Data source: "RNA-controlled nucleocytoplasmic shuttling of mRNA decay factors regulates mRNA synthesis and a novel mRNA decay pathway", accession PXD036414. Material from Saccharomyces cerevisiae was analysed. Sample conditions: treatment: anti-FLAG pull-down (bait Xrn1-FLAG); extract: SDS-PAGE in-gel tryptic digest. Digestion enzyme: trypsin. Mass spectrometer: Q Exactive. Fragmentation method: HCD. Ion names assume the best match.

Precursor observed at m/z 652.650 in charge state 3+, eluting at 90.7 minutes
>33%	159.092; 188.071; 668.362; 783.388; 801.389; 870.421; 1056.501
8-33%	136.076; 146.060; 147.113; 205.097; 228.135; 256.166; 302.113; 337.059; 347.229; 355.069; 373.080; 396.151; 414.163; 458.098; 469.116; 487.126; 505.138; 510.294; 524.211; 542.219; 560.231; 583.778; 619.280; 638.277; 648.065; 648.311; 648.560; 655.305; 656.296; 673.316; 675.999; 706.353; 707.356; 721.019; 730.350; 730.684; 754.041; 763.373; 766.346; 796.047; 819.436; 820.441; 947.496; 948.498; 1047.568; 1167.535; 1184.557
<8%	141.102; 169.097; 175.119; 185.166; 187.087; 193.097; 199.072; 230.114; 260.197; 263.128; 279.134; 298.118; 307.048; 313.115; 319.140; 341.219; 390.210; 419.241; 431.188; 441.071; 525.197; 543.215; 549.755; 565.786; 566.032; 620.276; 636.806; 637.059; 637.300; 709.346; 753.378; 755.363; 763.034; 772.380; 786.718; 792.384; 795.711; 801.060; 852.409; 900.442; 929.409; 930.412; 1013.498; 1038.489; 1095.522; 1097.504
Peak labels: y1 +K (147.113), y2 +L (260.197), y3 +S (347.229), y4 +Y (510.294), y6 +GT (668.362), y7 +D (783.388), y8 +S (870.421), y9 +W (1056.501), y10 +Q (1184.557), b5 (560.231), b6 +I (673.316), b7 +V (772.380), b8 +Q (900.442), y8-H2O (852.409), y9-H2O (1038.489), y10-NH3 (1167.535), y10-H2O(2+) (583.778), b2-H2O (199.072), b3-H2O (313.115), b4-H2O (414.163), b5-H2O (542.219), b6-H2O (655.305), b7-NH3 (755.363), int(VQ) (228.135), int(TQ) (230.114), int(QIV) (341.219), int(SNTQ) (431.188), immonium Y (136.076), immonium W (159.092)
Best hit: ESNTQIVQWSDGTYSLK
Estimated probability: 99%
Mods: none
Monoisotopic mass: 1954.9272 Da
Explained intensity: 44%
From protein: RNA polymerase-associated protein LEO1 (LEO1, P38439)
Residues: 232-248
Neutral mass: 1954.928 Da